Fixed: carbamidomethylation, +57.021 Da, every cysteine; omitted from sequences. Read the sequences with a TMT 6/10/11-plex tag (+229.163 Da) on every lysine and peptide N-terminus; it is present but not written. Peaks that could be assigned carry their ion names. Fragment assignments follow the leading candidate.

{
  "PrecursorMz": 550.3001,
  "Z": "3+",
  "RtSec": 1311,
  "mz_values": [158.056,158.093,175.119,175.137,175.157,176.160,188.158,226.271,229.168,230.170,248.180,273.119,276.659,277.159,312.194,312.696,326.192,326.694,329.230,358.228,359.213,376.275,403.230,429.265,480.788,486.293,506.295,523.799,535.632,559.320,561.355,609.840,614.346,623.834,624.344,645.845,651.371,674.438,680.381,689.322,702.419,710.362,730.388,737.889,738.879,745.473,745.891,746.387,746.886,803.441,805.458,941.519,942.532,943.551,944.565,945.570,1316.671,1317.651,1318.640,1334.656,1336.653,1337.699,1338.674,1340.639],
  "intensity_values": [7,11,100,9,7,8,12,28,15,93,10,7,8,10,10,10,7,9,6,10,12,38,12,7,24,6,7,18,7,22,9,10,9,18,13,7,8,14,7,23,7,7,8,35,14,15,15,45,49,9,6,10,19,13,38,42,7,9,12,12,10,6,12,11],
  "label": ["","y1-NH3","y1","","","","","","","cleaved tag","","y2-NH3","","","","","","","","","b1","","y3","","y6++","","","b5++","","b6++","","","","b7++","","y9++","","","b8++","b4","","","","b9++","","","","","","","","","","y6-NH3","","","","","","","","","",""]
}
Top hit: ETNDKAELDR
Reliability: very high
Molecular formula: C63[13C]8H119N17[15N]2O25 | Error: -3.0 ppm | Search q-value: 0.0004 | Protein: Protein Red (IK, Q13123) | Species: Homo sapiens

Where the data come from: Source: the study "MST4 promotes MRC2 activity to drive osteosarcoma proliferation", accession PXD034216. Origin (species): Homo sapiens. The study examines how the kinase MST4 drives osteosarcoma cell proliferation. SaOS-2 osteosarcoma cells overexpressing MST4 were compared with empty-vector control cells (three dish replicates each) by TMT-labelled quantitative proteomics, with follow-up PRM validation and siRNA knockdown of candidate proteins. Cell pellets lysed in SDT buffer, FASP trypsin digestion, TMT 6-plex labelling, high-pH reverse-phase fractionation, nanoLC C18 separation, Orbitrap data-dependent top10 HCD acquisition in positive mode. Sample conditions: strain: SaOS-2; material: osteosarcoma cells; tmt mix: MST4 overexpression and empty vector control, three replicates each. The protease used was trypsin. Which instrument and fragmentation? Orbitrap Fusion and HCD.